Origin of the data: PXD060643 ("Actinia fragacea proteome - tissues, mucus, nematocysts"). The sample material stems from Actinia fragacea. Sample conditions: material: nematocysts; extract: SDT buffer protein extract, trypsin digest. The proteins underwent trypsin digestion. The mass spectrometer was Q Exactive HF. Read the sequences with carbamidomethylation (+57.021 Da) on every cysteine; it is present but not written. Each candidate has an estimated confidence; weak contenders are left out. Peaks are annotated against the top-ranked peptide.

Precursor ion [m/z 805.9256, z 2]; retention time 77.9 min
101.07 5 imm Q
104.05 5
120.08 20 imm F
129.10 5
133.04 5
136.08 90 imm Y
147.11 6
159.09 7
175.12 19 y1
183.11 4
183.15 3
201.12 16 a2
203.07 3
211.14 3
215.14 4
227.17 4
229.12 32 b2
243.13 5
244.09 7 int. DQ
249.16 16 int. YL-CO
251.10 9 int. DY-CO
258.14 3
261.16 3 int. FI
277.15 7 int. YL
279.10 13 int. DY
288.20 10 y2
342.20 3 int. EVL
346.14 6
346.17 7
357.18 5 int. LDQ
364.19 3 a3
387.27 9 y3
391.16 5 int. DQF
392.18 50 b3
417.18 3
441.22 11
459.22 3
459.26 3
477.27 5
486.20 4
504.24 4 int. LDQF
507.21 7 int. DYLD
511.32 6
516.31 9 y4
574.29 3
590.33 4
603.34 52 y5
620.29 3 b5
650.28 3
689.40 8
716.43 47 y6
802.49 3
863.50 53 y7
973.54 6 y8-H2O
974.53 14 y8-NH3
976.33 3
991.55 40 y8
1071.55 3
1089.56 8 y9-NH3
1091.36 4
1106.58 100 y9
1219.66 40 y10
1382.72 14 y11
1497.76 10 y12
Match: IDYLDQFISEVLR - confident
Chemical formula: C74H115N17O23
Calculated monoisotopic mass: 1609.8352 Da
Precursor mass error: +0.9 ppm
Intensity explained: 84%
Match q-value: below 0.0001
Observed mass: 1609.837 Da
Likely co-fragmented peptide: LEDSDDDADDLCTFIVALMQK (3+), giving y1 = 147.11 | b2 = 243.13 | y5 = 590.33 | y6 = 689.40 | y7 = 802.49 | b9 = 976.33 | b10 = 1091.36